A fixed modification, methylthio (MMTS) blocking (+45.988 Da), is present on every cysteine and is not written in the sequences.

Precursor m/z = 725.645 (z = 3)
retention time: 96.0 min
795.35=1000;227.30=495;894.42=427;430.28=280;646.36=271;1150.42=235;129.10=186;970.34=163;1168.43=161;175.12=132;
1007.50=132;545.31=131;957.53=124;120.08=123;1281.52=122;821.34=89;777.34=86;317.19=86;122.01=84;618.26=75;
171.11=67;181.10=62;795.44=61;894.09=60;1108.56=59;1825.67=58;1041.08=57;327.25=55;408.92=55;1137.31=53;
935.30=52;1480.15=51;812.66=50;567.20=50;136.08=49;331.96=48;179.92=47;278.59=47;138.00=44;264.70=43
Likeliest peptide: FKDEEGDCPTLVCTDLAAR
ID confidence: confident
Modified residues: only the fixed ones
Calculated mass: 2173.9152 Da
Matched intensity: 64%
Backbone bonds with an ion: 11 of 18
Residues the ladder does not order: F1-D7
Interpreted peaks: y7 at 795.35 | y8 at 894.42 | y4 at 430.28 | y6 at 646.36 | b10-H2O at 1150.42 | b8 at 970.34 | b10 at 1168.43 | y1 at 175.12 | y9 at 1007.50 | y5 at 545.31 | F immonium at 120.08 | b11 at 1281.52 | b7 at 821.34 | y7-H2O at 777.34 | y3 at 317.19 | y10 at 1108.56

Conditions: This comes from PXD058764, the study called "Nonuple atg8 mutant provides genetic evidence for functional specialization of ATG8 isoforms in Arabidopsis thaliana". organism=Arabidopsis thaliana. The sample: strain: Col-0; material: seedlings, 7-day-old; extract: streptavidin pull-down of biotinylated proteins, on-bead trypsin digest. Proteolytic enzyme: trypsin. The instrument was Orbitrap Exploris 480, and the fragmentation method was HCD.